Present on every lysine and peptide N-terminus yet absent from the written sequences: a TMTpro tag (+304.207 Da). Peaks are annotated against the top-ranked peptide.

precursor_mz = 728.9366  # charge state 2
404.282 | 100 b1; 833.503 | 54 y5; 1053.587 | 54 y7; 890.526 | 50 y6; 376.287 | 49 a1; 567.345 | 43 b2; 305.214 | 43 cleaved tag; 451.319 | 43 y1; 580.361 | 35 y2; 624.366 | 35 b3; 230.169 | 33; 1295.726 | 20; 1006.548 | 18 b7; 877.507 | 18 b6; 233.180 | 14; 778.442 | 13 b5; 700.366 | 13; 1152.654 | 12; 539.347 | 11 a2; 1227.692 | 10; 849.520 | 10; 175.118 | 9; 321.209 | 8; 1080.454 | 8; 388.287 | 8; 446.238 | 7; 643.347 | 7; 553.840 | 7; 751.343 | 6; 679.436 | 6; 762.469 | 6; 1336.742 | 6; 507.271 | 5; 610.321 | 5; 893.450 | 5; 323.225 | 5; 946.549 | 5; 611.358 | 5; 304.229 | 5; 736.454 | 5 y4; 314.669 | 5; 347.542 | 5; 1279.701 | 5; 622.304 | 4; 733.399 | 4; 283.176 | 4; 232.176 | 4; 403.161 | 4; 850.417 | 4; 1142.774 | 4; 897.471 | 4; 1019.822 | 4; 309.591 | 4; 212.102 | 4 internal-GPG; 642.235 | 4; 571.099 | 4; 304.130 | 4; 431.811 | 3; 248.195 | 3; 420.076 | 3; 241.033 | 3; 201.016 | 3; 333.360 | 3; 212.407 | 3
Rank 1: VYGPGVEK (confidence 99%)
Formula: C55[13C]14H111N11[15N]4O18
Calculated mass: 1455.8583 Da
Precursor mass error: +0.3 ppm
Explained intensity: 65%
Protein: Filamin-C (Flnc, Q8VHX6)
Protein positions: 770-777
Taxon: Mus musculus
Precursor neutral mass: 1455.859 Da

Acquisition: The sample was obtained from Mus musculus. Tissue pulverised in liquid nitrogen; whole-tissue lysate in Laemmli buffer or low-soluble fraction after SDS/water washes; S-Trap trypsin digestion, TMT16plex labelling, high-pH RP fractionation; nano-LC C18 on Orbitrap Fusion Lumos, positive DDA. Sample details: strain: C57BL/6J; genotype: wild type; mixed in run: ages 6, 15, 24 and 30 months. The digestion used trypsin. Source instrument: Orbitrap Fusion Lumos.